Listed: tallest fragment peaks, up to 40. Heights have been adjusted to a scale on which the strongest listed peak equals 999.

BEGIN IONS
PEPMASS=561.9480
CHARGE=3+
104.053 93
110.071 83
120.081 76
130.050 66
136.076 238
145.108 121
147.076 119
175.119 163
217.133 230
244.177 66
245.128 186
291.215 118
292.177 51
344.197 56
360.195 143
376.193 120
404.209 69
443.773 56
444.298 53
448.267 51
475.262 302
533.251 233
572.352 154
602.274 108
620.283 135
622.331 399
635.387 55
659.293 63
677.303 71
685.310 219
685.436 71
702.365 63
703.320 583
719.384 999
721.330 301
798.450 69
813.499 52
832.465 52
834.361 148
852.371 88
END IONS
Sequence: (+144.10)-VC(+57.02)ESTMLPFVSNR
Certainty: secure
Mods: an iTRAQ 4-plex tag on the N-terminus and carbamidomethylation on C2; Mass error: -1.2 ppm; Matched intensity: 74%; Protein: Tektin-3 (Tekt3, Q6X6Z7); Protein positions: 75-87; Precursor neutral mass: 1682.822 Da
What each peak is:
* 104.053 = immonium M
* 120.081 = immonium F
* 145.108 = cleaved tag
* 175.119 = y1
* 217.133 = internal-PF-CO
* 244.177 = b1
* 245.128 = internal-PF
* 344.197 = internal-PFV
* 360.195 = y6²⁺
* 376.193 = y3
* 404.209 = b2
* 475.262 = y4
* 533.251 = b3
* 602.274 = b4-H2O
* 620.283 = b4
* 622.331 = y5
* 703.320 = b5-H2O
* 719.384 = y6
* 721.330 = b5
* 832.465 = y7
* 834.361 = b6-H2O
* 852.371 = b6

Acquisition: Organism of origin: Mus musculus. Recorded for this sample: material: sperm; itraq mix: Cmtm4 knockout and wild type. The proteins underwent trypsin digestion. For these measurements the instrument was Q Exactive.